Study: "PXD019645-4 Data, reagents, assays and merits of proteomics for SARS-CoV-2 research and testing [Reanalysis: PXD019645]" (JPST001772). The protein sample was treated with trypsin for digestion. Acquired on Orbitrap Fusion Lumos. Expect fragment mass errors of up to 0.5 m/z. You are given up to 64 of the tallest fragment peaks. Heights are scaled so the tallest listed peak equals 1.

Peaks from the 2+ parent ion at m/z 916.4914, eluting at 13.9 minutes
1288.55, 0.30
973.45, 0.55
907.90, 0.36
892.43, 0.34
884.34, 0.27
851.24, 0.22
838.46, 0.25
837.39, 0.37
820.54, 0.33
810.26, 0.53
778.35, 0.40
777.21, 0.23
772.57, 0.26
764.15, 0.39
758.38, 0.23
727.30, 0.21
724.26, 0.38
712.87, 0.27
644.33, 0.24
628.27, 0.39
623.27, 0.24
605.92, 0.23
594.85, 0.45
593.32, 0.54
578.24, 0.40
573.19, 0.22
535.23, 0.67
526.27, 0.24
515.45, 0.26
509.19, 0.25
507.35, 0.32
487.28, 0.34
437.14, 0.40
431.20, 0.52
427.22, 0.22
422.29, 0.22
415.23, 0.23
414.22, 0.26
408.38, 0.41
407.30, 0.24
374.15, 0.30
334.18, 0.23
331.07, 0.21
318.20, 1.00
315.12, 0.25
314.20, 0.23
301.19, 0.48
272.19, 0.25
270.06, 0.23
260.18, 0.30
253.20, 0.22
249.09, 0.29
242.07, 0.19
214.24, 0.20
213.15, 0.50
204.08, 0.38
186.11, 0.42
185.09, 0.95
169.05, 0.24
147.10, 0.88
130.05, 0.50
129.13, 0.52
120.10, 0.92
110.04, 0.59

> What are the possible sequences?
#1 RPFGVAVMDVTDIINGK: 99%

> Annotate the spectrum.
imm F 120.10 | a1 or y1-H2O 129.13 | y1 147.10 | y2 204.08 | y3 318.20 | y4-NH3 414.22 | y4 431.20 | y5-H2O 526.27 | b6 628.27 | b7 727.30 | b9 973.45 | b12 1288.55

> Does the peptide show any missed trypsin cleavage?
None present.

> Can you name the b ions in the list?
b6, b7, b9 and b12.

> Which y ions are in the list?
y1, y2, y3 and y4.